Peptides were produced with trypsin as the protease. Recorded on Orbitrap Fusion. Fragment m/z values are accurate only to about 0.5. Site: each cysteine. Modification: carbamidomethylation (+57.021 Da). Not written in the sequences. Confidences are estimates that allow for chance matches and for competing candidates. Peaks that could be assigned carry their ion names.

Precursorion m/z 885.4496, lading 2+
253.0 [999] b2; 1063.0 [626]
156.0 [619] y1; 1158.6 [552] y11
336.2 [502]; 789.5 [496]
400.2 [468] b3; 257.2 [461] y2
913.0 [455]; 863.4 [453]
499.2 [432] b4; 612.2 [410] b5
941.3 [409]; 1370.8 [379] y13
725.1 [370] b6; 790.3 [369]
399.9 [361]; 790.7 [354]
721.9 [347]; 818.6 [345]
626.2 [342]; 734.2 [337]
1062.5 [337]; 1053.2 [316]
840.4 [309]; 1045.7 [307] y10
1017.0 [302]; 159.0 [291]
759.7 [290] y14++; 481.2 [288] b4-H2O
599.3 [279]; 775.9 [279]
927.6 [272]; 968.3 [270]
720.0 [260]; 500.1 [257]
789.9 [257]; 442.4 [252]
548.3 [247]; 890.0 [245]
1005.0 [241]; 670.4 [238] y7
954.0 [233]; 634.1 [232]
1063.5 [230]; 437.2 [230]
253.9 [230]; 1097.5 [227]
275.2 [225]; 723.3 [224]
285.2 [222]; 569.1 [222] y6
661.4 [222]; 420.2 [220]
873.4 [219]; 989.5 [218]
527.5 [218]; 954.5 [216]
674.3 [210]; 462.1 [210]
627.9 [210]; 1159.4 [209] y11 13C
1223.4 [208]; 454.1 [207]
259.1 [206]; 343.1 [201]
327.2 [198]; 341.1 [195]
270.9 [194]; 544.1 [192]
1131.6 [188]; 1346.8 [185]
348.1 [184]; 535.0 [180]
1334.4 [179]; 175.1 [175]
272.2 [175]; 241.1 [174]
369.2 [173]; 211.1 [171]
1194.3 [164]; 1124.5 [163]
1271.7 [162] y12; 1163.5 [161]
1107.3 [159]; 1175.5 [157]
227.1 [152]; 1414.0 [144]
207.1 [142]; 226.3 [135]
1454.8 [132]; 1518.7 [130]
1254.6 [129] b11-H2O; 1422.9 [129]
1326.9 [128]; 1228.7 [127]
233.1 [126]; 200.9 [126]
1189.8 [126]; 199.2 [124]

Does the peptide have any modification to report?
Yes (oxidation on M3).

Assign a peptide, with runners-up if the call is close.
* DHM(+15.99)VLLEFVTAAGITH [very high]

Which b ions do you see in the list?
b2, b3, b4, b5 and b6.

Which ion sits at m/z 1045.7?
The identity of the m/z 1045.7 peak is y10: the last 10 residues (EFVTAAGITH), charge 1+.

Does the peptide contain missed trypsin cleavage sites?
Zero.